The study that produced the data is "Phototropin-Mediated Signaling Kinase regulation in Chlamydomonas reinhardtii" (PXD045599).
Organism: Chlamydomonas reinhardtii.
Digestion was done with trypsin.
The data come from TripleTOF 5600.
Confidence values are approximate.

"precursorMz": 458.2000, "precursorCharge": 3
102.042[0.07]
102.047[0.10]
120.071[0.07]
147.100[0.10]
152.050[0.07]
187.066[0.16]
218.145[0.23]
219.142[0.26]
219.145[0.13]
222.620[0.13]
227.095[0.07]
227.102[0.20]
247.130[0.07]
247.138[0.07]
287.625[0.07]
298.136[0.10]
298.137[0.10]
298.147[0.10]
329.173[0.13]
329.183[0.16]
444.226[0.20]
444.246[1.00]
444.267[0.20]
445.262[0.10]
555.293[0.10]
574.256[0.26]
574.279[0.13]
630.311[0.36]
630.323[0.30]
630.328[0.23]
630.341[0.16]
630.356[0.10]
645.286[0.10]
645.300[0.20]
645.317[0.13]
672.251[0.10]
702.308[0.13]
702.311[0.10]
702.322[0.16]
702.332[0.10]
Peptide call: VFES(ph)EAGEPEAK, probability 0.90
PTMs: phosphorylation on S4 | Chemical formula: C56H86N13O25P | Monoisotopic mass: 1371.5595 Da | Mass error: +13.6 ppm | Matched intensity: 34% | Bond coverage: 2 of 11 | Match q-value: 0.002 | Taxon: Chlamydomonas reinhardtii
Fragment ions:
219.145  a2
298.137  internal-PEA
329.183  y3-H2O
444.246  y4
574.256  b5-H3PO4
630.311  y6
645.286  b6-H3PO4
702.308  b7-H3PO4